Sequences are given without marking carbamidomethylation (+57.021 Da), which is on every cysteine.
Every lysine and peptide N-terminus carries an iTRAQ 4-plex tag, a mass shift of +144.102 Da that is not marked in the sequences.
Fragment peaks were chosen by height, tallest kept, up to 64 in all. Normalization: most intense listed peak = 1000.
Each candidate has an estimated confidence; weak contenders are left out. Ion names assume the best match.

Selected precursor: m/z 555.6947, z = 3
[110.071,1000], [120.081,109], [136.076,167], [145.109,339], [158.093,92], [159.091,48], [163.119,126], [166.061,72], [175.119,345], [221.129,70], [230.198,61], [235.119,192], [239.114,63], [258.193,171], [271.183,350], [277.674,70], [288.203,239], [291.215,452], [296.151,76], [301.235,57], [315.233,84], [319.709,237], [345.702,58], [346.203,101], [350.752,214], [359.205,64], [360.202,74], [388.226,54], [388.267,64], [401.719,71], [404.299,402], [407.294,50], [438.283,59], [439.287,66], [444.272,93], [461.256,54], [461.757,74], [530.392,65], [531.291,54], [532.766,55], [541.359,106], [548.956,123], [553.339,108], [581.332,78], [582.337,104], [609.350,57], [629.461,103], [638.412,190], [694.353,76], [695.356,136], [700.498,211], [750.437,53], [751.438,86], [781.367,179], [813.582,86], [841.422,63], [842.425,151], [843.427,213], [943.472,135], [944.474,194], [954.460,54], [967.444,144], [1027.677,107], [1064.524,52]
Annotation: 291.215 is y1, 404.299 is y2, 541.359 is y3, 271.183 is y3^2+, 638.412 is y4, 319.709 is y4^2+, 530.392 is b2, 629.461 is b3, 315.233 is b3^2+, 700.498 is b4, 350.752 is b4^2+, 813.582 is b5, 407.294 is b5^2+, 1027.677 is b7, 235.119 is PH internal, 110.071 is imm. H, 145.109 is intact tag
Peptide: KLVAIVDPHIK (confidence 0.98)
Formula: C70[13C]9H137N18[15N]3O17; Precursor error: -5.5 ppm; Bonds covered: 8 of 10; Source protein: Neutral alpha-glucosidase AB (Ganab, Q8BHN3); Protein positions: 462-472; Order taken from the database: K1-L2, V6-D7

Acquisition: The sample was taken from Mus musculus. Recorded for this sample: material: sperm; itraq mix: Cmtm4 knockout and wild type. The protease here was trypsin. These spectra were measured on Q Exactive.